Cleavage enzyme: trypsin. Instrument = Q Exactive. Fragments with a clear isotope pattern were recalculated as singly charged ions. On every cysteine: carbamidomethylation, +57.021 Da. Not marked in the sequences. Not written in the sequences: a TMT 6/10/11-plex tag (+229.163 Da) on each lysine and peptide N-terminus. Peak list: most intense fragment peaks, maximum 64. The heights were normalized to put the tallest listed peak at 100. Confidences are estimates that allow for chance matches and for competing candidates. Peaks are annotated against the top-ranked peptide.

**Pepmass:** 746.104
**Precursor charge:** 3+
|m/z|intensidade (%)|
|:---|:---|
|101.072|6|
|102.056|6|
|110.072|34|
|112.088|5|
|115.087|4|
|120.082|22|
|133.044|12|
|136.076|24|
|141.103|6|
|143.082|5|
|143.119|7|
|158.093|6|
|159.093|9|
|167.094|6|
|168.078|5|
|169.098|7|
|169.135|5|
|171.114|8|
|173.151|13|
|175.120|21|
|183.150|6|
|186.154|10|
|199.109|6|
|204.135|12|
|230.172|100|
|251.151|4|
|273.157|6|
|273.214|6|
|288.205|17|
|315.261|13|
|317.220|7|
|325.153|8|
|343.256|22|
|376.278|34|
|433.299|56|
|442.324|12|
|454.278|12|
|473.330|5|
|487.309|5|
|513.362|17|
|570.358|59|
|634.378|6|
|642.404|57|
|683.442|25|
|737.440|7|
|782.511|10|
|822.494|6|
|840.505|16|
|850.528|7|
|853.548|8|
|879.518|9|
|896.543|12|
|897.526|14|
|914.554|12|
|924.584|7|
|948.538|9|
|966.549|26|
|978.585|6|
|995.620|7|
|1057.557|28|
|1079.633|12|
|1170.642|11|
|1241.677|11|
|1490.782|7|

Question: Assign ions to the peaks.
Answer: y_1 = 376.28 | y_2 = 433.30 | y_3 = 570.36 | y_4 = 683.44 | y_5 = 782.51 | y_6 = 853.55 | y_7 = 924.58 | y_8 = 995.62 | b_1 = 343.26 | b_2 = 442.32 | b_3 = 513.36 | b_4 = 642.40 | b_6 = 840.51 | b_7 = 897.53 | b_8 = 1057.56 | b_9 = 1170.64 | b_10 = 1241.68 | b_6-H2O = 822.49 | b_7-H2O = 879.52 | a_1 = 315.26 | int(AA-CO) = 115.09 | int(AA) = 143.08 | int(VA-CO) = 143.12 | int(VA) = 171.11 | int(PT) = 199.11 | int(LH) = 251.15 | imm. E = 102.06 | imm. H = 110.07 | imm. C(cam) = 133.04 | intact tag = 230.17

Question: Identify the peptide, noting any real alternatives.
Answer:
1. IVAEPTGCLAAAAVLHGK - 99%

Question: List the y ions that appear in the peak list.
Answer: y1, y2, y3, y4, y5, y6, y7 and y8.

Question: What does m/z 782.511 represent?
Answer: The annotation at m/z 782.511 is y_5, which stands for the last 5 residues (VLHGK), charge 1+.

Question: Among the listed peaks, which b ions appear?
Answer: b1, b2, b3, b4, b6, b7, b8, b9 and b10.